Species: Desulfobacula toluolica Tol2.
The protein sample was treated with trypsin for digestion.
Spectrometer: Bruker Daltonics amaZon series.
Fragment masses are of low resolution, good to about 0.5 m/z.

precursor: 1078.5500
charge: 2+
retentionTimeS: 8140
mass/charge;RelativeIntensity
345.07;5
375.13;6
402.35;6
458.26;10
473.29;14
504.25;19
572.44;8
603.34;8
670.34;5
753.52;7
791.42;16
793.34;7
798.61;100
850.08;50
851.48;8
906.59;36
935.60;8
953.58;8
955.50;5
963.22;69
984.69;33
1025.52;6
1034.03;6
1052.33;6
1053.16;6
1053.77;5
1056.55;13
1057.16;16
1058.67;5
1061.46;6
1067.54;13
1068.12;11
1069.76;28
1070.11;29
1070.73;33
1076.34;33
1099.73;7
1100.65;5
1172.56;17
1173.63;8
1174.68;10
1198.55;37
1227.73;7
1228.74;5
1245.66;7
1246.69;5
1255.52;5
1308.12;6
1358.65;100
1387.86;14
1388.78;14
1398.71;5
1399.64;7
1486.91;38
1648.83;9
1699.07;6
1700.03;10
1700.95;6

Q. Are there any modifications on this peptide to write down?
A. Yes, the peptide is modified: carbamidomethylation on C8.

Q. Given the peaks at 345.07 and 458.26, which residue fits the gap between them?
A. The spacing comes out at 113.19. That corresponds to leucine or isoleucine (L/I), residue mass 113.08.

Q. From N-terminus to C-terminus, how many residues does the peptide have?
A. Its length is 20 residues.

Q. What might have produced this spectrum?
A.
- TENLPDVC[Carbamidomethyl]KDADILVAAVGR (confidence 99%)

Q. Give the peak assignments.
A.
402.35: y4
473.29: y5
572.44: y6
798.61: y8
984.69: y10
1099.73: y11
1227.73: y12
1387.86: y13
1486.91: y14
1699.07: y16
850.08: y16++
906.59: y17++
345.07: b3
458.26: b4
670.34: b6
1172.56: b10
1358.65: b12
963.22: b18++
1069.76: precursor-H2O++
1100.65: y11 iso1
1173.63: b10 iso1
1228.74: y12 iso1
1388.78: y13 iso1